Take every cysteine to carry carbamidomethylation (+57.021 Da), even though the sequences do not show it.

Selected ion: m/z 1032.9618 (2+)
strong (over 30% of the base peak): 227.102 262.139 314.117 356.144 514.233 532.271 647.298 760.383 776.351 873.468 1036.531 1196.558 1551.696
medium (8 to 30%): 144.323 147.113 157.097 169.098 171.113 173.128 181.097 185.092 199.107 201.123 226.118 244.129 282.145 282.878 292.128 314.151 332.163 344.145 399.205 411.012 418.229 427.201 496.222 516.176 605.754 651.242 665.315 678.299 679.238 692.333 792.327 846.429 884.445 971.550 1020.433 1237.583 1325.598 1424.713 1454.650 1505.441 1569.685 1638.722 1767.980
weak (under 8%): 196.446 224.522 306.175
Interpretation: [-17.0265]-QAMLSPEECYILDNGVDK (very high)
Molecular formula: C88H137N21O32S2
Protein: Scinderin like b (scinlb, A0A671XT38)
Residues: 320-337
Taxon: Sparus aurata
Observed mass: 2063.909 Da
Order not shown by the fragments: Q1-M3, G15-V16
Peak labels: 147.113 (y(1)), 262.139 (y(2)), 418.229 (y(4)), 532.271 (y(5)), 647.298 (y(6)), 760.383 (y(7)), 873.468 (y(8)), 1036.531 (y(9)), 1196.558 (y(10)), 1325.598 (y(11)), 1454.650 (y(12)), 1551.696 (y(13)), 776.351 (y(13)++), 1638.722 (y(14)), 314.117 (b(3)), 427.201 (b(4)), 514.233 (b(5)), 244.129 (y(2)-H2O), 496.222 (b(5)-H2O), 399.205 (a(4)), 157.097 (int GV), 173.128 (int LS-CO), 185.092 (int SP), 199.107 (int PE-CO), 201.123 (int LS), 227.102 (int PE), 314.151 (int MLS-H2O), 332.163 (int MLS), 356.144 (int PEE), 516.176 (int PEEC), 679.238 (int PEECY), 792.327 (int PEECYI)

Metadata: Biological source: Sparus aurata. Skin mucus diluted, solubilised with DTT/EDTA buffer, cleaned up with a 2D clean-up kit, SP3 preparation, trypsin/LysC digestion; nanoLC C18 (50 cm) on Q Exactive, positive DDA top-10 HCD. The sample: material: skin mucus; treatment: hypoxia. The proteins had been digested by trypsin. The data come from Q Exactive.